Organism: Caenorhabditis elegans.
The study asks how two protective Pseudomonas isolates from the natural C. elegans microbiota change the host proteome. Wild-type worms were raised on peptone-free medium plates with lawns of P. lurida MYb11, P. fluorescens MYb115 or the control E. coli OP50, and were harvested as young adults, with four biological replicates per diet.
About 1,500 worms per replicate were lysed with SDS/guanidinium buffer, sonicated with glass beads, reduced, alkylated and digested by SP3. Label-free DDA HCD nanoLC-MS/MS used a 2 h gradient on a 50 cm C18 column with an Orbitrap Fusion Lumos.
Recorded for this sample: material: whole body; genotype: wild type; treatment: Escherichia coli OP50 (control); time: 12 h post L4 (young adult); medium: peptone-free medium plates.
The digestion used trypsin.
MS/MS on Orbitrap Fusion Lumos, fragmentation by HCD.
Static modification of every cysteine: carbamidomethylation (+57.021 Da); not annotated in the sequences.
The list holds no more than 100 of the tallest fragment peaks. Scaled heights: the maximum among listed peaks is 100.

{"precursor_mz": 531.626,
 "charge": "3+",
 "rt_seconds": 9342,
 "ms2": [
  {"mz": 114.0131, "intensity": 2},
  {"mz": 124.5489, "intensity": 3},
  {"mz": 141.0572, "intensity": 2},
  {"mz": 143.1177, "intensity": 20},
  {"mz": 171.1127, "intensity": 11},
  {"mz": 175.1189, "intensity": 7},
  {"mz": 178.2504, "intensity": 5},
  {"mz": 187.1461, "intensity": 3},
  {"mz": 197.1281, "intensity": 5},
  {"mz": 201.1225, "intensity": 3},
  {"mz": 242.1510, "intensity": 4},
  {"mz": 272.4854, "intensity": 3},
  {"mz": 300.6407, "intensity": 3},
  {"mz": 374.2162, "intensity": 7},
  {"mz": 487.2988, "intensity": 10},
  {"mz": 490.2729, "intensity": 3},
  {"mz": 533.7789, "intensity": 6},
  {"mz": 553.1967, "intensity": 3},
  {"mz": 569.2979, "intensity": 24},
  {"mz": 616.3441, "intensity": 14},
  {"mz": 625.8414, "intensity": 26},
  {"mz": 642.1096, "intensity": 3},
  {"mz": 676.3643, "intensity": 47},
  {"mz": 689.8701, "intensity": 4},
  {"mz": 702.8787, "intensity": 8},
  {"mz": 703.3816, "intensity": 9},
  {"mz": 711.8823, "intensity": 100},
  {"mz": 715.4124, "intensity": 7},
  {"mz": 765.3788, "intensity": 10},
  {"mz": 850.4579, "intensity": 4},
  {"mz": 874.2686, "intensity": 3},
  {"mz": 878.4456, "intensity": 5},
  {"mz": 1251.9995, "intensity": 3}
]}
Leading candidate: GLATIASEIVELAQR + a sodium ion in place of a proton (+21.982 Da) (site open)
P(correct): 0.90
Protein: Dihydrolipoyllysine-residue acetyltransferase component of pyruvate dehydrogenase complex, mitochondrial (dlat-1, Q19749)
Position in protein: 393-407
Species: Caenorhabditis elegans
Precursor neutral mass: 1591.856 Da
Assigned peaks: 143.1177: a2 | 171.1127: b2 | 175.1189: y1 | 242.1510: b3 | 374.2162: y3 | 487.2988: y4 | 533.7789: y9(2+) | 569.2979: y10(2+) | 616.3441: y5 | 625.8414: y11(2+) | 676.3643: y12(2+) | 702.8787: y13-18(2+) | 703.3816: y13-18(2+) iso1 | 711.8823: y13(2+) | 715.4124: y6 | 765.3788: b8